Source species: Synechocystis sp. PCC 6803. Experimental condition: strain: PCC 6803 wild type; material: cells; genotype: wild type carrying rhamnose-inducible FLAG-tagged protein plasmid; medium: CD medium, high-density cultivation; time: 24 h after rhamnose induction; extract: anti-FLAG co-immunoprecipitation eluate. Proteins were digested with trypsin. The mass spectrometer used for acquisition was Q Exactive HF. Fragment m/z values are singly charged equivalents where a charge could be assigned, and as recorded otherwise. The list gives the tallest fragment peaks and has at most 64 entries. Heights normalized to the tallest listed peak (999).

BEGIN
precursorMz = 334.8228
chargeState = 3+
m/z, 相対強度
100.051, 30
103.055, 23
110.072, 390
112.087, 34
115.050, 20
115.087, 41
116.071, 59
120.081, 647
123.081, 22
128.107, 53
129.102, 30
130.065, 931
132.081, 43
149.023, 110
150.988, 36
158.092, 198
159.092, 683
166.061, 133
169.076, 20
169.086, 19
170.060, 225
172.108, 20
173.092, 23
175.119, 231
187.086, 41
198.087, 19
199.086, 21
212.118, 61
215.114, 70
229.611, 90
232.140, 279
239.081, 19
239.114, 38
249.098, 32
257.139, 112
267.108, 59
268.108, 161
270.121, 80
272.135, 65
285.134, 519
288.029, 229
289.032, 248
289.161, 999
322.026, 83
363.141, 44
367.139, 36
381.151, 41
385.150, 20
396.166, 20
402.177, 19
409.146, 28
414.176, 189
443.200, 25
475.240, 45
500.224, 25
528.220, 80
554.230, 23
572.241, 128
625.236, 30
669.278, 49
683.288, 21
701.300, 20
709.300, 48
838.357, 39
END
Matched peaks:
- y1, 175.119
- y2, 232.140
- y3, 289.161
- y4, 475.240
- b2, 285.134
- b3, 414.176
- b4, 528.220
- y1-NH3, 158.092
- y2-NH3, 215.114
- y3-NH3, 272.135
- y4-NH3++, 229.611
- y6-NH3, 701.300
- y7-NH3, 838.357
- b3-H2O, 396.166
- a2, 257.139
- a4, 500.224
- int. GG, 115.050
- int. HE-CO, 239.114
- int. HE-H2O, 249.098
- int. HE, 267.108
- int. HEN-H2O, 363.141
- int. HEN, 381.151
- imm H, 110.072
- imm R-NH3, 112.087
- imm F, 120.081
- imm W, 159.092
Match: FHENWGGR (high, 99%)
PTMs: none
Chemical formula: C45H59N15O12
Theoretical neutral mass: 1001.4468 Da
Mass error: -0.2 ppm
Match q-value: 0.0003
From protein: Slr2018 protein (slr2018, P73238)
Protein's organism: Synechocystis sp.
Neutral mass: 1001.447 Da